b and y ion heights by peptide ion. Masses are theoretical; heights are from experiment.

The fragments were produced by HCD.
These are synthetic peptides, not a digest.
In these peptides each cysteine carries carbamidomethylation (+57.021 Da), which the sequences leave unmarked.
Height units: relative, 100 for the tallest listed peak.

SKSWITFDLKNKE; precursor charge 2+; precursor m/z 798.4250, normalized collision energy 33
148.060=28 y1
216.134=100 b2
276.155=37 y2
303.166=42 b3
390.198=45 y3
489.246=33 b4
518.293=48 y4
602.330=24 b5
631.377=38 y5
724.898=14 b12^2
746.404=37 y6
893.473=40 y7
965.473=20 b8
994.520=94 y8
1107.604=48 y9
1293.684=24 y10
1380.716=41 y11

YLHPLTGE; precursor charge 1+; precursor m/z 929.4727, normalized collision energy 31
148.060=3 y1
205.082=2 y2
306.130=14 y3
414.214=100 b3
419.214=3 y4
511.266=4 b4
516.266=57 y5
624.350=10 b5
653.325=17 y6
725.398=7 b6
766.409=2 y7
782.420=3 b7

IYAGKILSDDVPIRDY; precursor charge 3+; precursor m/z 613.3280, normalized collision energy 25
277.155=29 b2
332.177=54 y5^2
348.192=4 b3
381.711=2 y6^2
453.209=3 y3
533.308=3 b5
538.785=16 b10^2
566.293=4 y4
588.319=5 b11^2
646.392=4 b6
663.346=100 y5
717.385=2 y12^2
745.896=12 y13^2
759.476=2 b7
762.414=5 y6
781.415=92 y14^2
862.946=31 y15^2
877.441=3 y7
961.535=1 b9
992.468=2 y8
1076.562=23 b10
1079.500=6 y9
1175.631=7 b11
1192.584=5 y10
1305.668=2 y11

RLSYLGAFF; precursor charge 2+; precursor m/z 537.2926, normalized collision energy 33
166.086=42 y1
313.155=25 y2
317.190=2 b5^2
345.700=3 b6^2
520.288=6 b4
633.372=7 b5
690.393=33 b6
761.430=100 b7
908.499=36 b8

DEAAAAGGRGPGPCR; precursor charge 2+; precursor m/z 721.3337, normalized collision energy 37
175.119=19 y1
245.077=43 b2
316.114=43 b3
387.151=24 b4
458.188=10 b5
528.262=5 y11^2
563.780=5 y12^2
586.277=10 y5
599.299=43 y13^2
643.298=24 y6
663.820=100 y14^2
799.369=10 b9

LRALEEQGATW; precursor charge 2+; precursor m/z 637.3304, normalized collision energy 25
205.097=67 y1
270.192=4 b2
306.145=99 y2
341.230=1 b3
377.182=3 y3
420.732=3 b7^2
434.203=4 y4
449.243=11 b8^2
454.314=8 b4
484.762=14 b9^2
535.285=30 b10^2
562.262=5 y5
583.356=14 b5
691.305=3 y6
712.399=13 b6
820.347=1 y7
840.457=27 b7
897.479=18 b8
968.516=100 b9
1004.468=1 y9
1069.564=73 b10

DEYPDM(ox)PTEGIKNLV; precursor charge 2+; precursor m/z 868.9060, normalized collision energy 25
231.170=3 y2
245.077=27 b2
345.213=2 y3
408.140=11 b3
473.308=16 y4
559.300=2 y10^2
620.220=2 b5
643.414=6 y6
665.340=100 y12^2
746.871=38 y13^2
753.824=5 b13^2
767.255=8 b6
772.456=4 y7
810.367=12 b14^2
970.557=20 y9
1094.398=2 b9
1117.592=4 y10
1232.619=2 y11
1264.504=4 b11
1329.672=15 y12